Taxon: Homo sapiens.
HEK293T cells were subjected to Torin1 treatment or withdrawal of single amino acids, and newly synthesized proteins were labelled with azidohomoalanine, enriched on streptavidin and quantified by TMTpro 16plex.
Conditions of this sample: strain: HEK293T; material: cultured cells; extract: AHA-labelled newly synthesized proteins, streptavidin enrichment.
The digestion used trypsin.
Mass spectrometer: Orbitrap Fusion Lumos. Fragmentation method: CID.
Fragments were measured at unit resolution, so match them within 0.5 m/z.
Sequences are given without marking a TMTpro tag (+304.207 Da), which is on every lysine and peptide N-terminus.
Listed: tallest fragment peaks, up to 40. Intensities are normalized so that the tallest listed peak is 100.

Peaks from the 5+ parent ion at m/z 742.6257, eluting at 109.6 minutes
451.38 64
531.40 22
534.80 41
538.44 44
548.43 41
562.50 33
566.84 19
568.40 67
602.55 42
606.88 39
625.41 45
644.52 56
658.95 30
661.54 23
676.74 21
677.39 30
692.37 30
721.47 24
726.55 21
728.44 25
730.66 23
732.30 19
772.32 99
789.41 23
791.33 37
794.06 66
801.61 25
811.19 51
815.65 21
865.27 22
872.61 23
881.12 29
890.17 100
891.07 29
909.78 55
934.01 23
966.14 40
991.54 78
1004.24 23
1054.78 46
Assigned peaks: y13(2+) = 890.17 | b23(3+) = 991.54 | y1 = 451.38 | b13(2+) = 909.78 | y16(2+) = 1054.78 | y3 = 625.41 | y2 = 538.44 | b7(2+) = 602.55 | b14(2+) = 966.14 | b8(2+) = 658.95 | y13-H2O(2+) = 881.12 | b11(2+) = 801.61 | y4-NH3 = 721.47 | y15(2+) = 1004.24 | b21(3+) = 934.01 | b5(2+) = 531.40 | b6(2+) = 566.84
Candidate: GKPAVAALGDLTDLPTYEHIQTALSSK
Conf.: 99%
PTMs: only the fixed ones; Molecular formula: C148[13C]21H277N35[15N]6O50; Mass error: +0.0 ppm; Intensity explained: 46%; Backbone bonds with an ion: 13 of 26; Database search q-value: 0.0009; Species: Homo sapiens